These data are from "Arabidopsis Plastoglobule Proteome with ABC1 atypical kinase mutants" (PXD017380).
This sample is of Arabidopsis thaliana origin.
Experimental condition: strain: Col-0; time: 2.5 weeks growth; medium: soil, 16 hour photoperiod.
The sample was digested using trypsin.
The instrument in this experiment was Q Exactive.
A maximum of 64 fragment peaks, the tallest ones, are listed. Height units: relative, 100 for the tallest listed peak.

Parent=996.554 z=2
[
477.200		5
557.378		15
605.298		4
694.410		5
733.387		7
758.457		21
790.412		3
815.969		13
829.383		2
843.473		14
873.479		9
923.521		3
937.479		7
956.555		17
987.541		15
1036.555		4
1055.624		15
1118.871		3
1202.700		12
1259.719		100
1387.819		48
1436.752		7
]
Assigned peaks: y5+ = 557.378, y8+ +GND = 843.473, y9+ +L = 956.555, y10+ +V = 1055.624, y11+ +F = 1202.700, y12+ +G = 1259.719, y13+ +K = 1387.819, y13++ = 694.410, y14++ +K = 758.457, y15++ +D = 815.969, y16++ +D = 873.479, b4+ = 477.200, b5+ +K = 605.298, b6+ +K = 733.387, b7+ +G = 790.412, b8+ +F = 937.479, b9+ +V = 1036.555, p-H2O++ = 987.541
Rank 1: FVDDKKGFVLGNDGVLLR - 0.99
PTMs: none
Calculated monoisotopic mass: 1991.0840 Da
Intensity explained: 95%
Backbone bonds with an ion: 10 of 17
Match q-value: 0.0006
Precursor neutral mass: 1991.093 Da
Residues whose order the peaks leave open: F1-V2, G11-D13, G14-R18